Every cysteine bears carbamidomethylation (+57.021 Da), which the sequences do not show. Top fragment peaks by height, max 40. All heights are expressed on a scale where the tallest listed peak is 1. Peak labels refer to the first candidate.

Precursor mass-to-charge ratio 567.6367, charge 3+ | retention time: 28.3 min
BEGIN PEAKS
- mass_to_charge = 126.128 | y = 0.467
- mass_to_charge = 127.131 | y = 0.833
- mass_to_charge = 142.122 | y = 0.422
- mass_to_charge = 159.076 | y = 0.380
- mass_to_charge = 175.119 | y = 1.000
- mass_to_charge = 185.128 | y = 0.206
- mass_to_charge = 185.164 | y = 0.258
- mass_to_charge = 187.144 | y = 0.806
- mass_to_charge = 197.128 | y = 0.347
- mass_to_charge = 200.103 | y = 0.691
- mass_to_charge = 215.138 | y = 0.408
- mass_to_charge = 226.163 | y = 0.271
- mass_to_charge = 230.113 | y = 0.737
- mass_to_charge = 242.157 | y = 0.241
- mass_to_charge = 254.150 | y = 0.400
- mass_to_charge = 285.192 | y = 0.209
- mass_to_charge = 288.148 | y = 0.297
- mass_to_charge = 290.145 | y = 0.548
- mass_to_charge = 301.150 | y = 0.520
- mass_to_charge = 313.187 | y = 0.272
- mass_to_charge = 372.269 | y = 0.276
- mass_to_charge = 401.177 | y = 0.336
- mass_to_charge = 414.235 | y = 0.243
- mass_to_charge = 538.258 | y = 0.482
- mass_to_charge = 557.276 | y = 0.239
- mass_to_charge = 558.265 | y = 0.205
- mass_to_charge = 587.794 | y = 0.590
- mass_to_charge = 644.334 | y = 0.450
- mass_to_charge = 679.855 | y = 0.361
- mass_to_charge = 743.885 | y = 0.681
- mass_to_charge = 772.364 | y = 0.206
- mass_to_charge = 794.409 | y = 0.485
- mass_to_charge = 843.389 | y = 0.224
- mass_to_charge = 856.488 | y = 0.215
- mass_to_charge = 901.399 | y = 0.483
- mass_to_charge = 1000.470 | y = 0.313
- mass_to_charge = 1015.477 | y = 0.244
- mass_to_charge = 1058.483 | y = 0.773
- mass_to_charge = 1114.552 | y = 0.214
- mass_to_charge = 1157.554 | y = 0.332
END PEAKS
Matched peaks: y1 +R at 175.119, y2 +D at 290.145, y4(2+) +RE at 288.148, y10(2+) at 538.258, y11(2+) +V at 587.794, y12(2+) +L at 644.334, y13(2+) +A at 679.855, y15(2+) +GA at 743.885, y16(2+) +T at 794.409, b2 +IT at 215.138, b5 +GAA at 414.235, y3-H2O at 401.177, y4-H2O at 557.276, y4-NH3 at 558.265, y6-NH3 at 772.364, y7-NH3 at 843.389, y9-H2O at 1000.470, y10-NH3 at 1058.483, y11-NH3 at 1157.554, b2-H2O at 197.128, b3-H2O at 254.150, a2 at 187.144, int(TG) at 159.076, int(AL) at 185.128, int(GAA) at 200.103, int(TGA) at 230.113, int(TGAA) at 301.150, int(GAAL) at 313.187
Best match: ITGAALVGSAAVDREDR [0.99]
Modifications: none
Cleavages seen: 9 of 16
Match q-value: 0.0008
Protein: Nucleotidyltransferase domain-containing protein (KCV87_32920, A0AA45L6C0)
Position in protein: 24-40
Residues the ladder does not order: G3-A4, G8-D13, R14-E15

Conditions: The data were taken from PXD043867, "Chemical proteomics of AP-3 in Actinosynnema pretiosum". Sample origin: Actinosynnema pretiosum. Experimental condition: strain: ATCC 31280; material: mycelium cell lysate; genotype: wild type; extract: photoaffinity probe pull-down, streptavidin enrichment; tmt mix: dead-YNE control probe (126) and QG-YNE AP-3 probe (127). The sample was digested using trypsin. Peptides were fragmented with HCD and the spectra were recorded on Orbitrap Fusion Lumos.